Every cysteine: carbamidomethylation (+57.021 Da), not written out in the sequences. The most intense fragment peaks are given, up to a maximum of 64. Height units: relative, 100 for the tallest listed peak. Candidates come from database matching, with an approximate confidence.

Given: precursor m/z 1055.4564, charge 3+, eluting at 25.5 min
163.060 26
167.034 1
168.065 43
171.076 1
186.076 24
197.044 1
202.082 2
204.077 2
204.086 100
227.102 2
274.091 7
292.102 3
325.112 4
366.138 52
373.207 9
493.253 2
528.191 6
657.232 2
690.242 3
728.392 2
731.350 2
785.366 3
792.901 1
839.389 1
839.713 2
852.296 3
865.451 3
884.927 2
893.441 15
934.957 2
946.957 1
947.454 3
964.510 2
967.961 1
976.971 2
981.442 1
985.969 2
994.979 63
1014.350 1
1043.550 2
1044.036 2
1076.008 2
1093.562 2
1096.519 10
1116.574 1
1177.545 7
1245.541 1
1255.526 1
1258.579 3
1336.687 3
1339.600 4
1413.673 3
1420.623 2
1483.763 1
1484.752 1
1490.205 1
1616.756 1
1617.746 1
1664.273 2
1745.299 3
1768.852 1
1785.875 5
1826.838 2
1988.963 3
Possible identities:
1. NSTFGSVEVHNLQPEK with an N-glycan of about 1378 Da, composition not settled | 90%
Observed mass: 3163.347 Da
Fragment ions: [(168.065, "oxonium HexNAc-2H2O"), (186.076, "oxonium HexNAc-H2O"), (202.082, "b2"), (204.086, "oxonium HexNAc"), (227.102, "int PE"), (366.138, "oxonium HexHexNAc"), (373.207, "y3"), (493.253, "int HNLQ"), (528.191, "oxonium Hex2HexNAc"), (728.392, "y6"), (731.350, "Y2 3+"), (785.366, "Y3 3+"), (792.901, "y14 2+"), (839.389, "Y4 3+"), (865.451, "y7"), (893.441, "Y0 2+"), (964.510, "y8"), (994.979, "Y1 2+"), (1093.562, "y9"), (1096.519, "Y2 2+"), (1177.545, "Y3 2+"), (1258.579, "Y4 2+"), (1336.687, "y12"), (1339.600, "Y5 2+"), (1413.673, "b13"), (1483.763, "y13"), (1785.875, "Y0"), (1988.963, "Y1")]

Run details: Enzymatic digestion was performed using trypsin. The data were collected using HCD fragmentation.